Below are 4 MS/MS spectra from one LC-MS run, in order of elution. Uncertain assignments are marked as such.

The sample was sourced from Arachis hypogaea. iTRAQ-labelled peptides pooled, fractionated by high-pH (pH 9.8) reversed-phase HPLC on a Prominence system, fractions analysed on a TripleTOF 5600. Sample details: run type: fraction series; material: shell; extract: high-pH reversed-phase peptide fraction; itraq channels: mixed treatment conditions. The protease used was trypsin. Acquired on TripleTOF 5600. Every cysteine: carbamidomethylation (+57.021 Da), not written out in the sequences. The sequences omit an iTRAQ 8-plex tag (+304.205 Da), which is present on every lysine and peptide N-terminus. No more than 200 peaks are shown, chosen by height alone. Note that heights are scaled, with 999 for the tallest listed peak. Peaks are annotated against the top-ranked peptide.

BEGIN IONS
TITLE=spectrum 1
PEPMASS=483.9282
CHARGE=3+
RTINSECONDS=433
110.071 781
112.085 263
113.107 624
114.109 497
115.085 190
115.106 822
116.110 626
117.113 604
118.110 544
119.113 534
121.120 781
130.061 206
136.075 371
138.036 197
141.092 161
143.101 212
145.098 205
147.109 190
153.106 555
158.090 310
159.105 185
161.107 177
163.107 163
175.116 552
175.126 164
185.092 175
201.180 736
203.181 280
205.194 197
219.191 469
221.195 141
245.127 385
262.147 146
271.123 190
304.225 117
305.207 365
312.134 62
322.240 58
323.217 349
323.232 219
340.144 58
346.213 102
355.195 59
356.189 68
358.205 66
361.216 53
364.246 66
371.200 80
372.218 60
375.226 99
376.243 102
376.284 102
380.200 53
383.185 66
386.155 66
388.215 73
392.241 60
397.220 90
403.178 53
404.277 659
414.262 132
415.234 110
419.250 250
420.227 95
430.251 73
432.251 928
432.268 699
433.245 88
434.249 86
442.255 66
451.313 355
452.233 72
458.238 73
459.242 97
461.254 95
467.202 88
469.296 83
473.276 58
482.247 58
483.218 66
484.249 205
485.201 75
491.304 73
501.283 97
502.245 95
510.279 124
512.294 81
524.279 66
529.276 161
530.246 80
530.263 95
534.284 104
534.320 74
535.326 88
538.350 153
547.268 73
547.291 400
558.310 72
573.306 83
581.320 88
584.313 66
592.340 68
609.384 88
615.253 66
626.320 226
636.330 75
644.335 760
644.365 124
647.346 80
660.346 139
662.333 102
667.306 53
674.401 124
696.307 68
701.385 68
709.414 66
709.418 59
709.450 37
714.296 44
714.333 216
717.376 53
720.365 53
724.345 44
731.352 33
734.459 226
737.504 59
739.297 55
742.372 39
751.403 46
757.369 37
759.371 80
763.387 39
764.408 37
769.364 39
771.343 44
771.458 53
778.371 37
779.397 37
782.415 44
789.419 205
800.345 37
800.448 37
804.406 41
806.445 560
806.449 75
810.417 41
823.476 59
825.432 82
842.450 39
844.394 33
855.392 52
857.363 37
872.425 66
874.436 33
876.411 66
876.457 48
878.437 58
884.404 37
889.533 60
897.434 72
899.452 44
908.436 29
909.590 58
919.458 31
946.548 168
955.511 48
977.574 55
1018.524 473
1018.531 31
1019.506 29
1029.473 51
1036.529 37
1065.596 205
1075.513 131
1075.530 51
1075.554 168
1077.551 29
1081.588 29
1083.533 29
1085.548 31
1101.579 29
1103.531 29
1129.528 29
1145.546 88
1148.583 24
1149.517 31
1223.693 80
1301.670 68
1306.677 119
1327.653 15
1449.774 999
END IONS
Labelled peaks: {"112.085": "imm R-NH3", "113.107": "reporter", "114.109": "reporter", "115.106": "reporter", "116.110": "reporter", "117.113": "reporter", "118.110": "reporter", "119.113": "reporter", "121.120": "reporter", "158.090": "y1-NH3", "175.116": "y1", "245.127": "y2-NH3", "262.147": "y2", "346.213": "b3++", "358.205": "y3-NH3", "376.284": "a1", "403.178": "internal MRD", "404.277": "b1", "415.234": "y4-NH3", "432.251": "y4", "458.238": "y8++", "529.276": "y5-H2O", "530.263": "y5-NH3", "535.326": "b2", "547.291": "y5", "626.320": "y6-H2O", "644.335": "y6", "674.401": "b3-NH3", "759.371": "y7", "789.419": "b4-NH3", "806.449": "b4", "1018.524": "b6", "1029.473": "y9-NH3", "1075.554": "b7", "1449.774": "prec"}
Proposed sequence: VMRDPN(+0.98)GISR
Confidence: 0.99
Mods: deamidation on N6

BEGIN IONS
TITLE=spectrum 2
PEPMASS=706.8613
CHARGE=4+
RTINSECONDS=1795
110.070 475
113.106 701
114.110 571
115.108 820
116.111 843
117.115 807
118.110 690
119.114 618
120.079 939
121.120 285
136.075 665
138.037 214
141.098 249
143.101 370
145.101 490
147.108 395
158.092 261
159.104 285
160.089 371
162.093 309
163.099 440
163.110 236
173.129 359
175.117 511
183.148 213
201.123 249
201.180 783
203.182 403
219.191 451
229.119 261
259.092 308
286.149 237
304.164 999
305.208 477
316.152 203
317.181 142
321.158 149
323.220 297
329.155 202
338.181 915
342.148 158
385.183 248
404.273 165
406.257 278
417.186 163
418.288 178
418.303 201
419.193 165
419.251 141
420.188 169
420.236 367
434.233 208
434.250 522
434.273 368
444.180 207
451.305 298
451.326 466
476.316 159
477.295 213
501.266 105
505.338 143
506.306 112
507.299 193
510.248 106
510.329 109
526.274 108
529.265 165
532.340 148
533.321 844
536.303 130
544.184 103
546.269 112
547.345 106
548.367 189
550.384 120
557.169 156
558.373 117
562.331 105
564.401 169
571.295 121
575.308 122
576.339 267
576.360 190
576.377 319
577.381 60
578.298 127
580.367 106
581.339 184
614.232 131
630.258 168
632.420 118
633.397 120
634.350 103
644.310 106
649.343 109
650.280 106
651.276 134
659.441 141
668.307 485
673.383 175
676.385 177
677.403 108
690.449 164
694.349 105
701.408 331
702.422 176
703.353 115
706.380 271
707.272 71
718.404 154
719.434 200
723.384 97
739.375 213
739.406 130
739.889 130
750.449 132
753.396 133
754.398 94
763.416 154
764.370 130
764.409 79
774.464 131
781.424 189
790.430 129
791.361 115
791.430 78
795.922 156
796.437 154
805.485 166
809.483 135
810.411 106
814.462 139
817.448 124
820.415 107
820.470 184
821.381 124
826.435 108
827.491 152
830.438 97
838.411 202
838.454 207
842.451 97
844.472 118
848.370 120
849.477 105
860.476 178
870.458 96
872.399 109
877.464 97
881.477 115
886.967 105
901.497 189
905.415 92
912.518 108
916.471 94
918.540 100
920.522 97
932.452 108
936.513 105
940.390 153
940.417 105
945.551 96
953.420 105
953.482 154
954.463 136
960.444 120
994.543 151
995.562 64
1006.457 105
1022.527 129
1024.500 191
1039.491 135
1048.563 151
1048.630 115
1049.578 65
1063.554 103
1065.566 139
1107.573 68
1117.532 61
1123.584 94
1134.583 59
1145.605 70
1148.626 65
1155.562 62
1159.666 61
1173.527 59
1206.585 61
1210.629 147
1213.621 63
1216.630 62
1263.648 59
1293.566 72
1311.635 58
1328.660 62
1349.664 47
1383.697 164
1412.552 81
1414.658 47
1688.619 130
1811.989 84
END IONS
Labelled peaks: {"113.106": "reporter", "114.110": "reporter", "115.108": "reporter", "116.111": "reporter", "117.115": "reporter", "118.110": "reporter", "119.114": "reporter", "121.120": "reporter", "136.075": "imm Y", "158.092": "y1-NH3", "175.117": "y1", "316.152": "internal ISD", "321.158": "y2-NH3", "329.155": "internal N(+0.98)GR", "338.181": "y2", "406.257": "a1", "434.250": "b1", "444.180": "internal DN(+0.98)GR", "505.338": "a2", "533.321": "b2", "650.280": "y5-H2O", "651.276": "y5-NH3", "668.307": "y5", "701.408": "b4-H2O", "719.434": "b4", "739.375": "b11++", "764.370": "y6-NH3", "795.922": "b12++", "821.381": "y7-NH3", "838.411": "y7", "936.513": "b15++", "953.420": "y8", "1006.457": "y9-H2O", "1022.527": "b17++"}
Proposed sequence: EVVSISDN(+0.98)GRDIPIAN(+0.98)GINTDYR
Confidence: 0.75
Not ruled out: other, 0.25

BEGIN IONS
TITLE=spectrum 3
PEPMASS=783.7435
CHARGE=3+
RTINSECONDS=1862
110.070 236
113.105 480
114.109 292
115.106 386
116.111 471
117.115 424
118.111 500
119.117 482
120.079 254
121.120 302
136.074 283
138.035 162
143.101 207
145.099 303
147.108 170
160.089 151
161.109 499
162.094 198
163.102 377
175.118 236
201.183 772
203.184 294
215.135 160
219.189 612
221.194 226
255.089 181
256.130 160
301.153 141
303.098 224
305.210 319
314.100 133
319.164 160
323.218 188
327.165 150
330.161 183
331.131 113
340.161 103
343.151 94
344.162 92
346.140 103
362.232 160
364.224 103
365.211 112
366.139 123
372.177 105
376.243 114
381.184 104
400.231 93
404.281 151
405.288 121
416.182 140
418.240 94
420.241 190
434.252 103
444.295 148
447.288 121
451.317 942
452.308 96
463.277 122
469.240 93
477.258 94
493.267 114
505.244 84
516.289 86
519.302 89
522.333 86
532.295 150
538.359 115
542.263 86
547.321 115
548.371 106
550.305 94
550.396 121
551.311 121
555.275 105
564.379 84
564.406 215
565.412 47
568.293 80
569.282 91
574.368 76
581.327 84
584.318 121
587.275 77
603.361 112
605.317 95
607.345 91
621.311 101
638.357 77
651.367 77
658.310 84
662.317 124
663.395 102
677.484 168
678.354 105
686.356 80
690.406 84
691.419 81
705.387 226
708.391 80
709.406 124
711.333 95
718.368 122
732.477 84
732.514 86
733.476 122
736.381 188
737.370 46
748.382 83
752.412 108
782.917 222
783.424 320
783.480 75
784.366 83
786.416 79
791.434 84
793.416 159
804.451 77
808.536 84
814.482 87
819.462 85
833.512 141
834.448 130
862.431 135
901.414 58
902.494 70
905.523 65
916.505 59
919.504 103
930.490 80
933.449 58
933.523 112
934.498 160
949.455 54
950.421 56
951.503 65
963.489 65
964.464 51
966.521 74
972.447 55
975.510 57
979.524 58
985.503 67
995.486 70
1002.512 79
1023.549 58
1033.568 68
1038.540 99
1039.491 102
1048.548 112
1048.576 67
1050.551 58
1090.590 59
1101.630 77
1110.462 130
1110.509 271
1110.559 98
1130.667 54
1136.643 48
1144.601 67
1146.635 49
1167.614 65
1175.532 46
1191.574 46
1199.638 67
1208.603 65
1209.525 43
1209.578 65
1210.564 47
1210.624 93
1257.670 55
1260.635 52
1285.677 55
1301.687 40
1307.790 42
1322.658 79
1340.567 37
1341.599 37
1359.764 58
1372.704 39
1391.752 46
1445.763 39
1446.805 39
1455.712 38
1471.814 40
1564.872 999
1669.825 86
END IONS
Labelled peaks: {"113.105": "reporter", "114.109": "reporter", "115.106": "reporter", "116.111": "reporter", "117.115": "reporter", "118.111": "reporter", "119.117": "reporter", "121.120": "reporter", "305.210": "intact tag", "362.232": "b1", "447.288": "y5++", "451.317": "y1", "463.277": "b2", "532.295": "b3-H2O", "550.305": "b3", "551.311": "b3 13C", "564.406": "y2", "565.412": "y2 13C", "677.484": "y3", "708.391": "a4", "718.368": "b4-H2O", "736.381": "b4", "793.416": "b5", "862.431": "b6-H2O", "1191.574": "b9-NH3", "1208.603": "b9"}
Proposed sequence: GTSWGSNDVMDSELLK with an M+2 precursor
Confidence: 0.50
Not ruled out: GTSWGSN(+0.98)DVMDSELLK with an M+1 precursor, 0.35

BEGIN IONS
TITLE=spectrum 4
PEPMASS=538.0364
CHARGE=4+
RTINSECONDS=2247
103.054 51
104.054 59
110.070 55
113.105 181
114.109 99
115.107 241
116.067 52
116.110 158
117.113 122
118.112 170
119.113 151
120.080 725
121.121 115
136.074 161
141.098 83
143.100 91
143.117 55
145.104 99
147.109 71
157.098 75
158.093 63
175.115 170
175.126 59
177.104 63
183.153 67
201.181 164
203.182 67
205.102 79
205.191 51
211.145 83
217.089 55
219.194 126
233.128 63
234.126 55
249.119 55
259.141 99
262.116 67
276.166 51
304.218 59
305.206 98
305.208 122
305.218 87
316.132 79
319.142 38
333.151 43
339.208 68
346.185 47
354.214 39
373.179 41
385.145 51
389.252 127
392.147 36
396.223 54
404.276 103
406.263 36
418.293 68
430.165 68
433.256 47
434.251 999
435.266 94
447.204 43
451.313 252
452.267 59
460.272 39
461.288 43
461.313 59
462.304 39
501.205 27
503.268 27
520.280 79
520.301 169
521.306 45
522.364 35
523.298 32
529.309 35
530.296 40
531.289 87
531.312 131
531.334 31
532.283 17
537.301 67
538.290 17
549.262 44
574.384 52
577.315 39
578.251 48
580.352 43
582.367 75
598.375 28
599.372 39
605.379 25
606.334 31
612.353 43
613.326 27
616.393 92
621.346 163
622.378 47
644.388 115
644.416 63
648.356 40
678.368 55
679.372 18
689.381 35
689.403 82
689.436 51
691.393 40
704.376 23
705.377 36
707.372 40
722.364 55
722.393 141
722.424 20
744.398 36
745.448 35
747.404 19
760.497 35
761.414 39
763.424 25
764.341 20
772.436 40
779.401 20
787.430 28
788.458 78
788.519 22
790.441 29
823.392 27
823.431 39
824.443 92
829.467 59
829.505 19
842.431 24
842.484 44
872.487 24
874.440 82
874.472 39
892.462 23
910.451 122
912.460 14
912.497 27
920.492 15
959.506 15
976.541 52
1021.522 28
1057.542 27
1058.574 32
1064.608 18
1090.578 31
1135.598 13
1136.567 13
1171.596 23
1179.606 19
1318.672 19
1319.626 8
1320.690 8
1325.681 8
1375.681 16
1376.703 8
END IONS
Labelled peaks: {"104.054": "imm M", "113.105": "reporter", "114.109": "reporter", "115.107": "reporter", "116.110": "reporter", "117.113": "reporter", "118.112": "reporter", "119.113": "reporter", "121.121": "reporter", "158.093": "y1-NH3", "259.141": "y2-NH3", "276.166": "y2", "319.142": "internal GFN", "389.252": "y3", "396.223": "internal PIQG", "406.263": "a1", "434.251": "b1", "503.268": "y4-NH3", "520.301": "y4", "521.306": "y4 13C", "531.312": "b2", "616.393": "a3", "621.346": "y5", "644.388": "b3", "704.376": "y6-H2O", "705.377": "y6-H2O 13C", "722.393": "y6", "772.436": "b4", "823.431": "y7", "829.467": "b5", "892.462": "y8-H2O", "910.451": "y8", "959.506": "b6-NH3", "976.541": "b6", "1057.542": "y9", "1090.578": "b7", "1171.596": "y10", "1375.681": "y12"}
Proposed sequence: EPIQGFNFSTTTMLTR with an M+2 precursor
Confidence: 0.95
Mods: only the fixed ones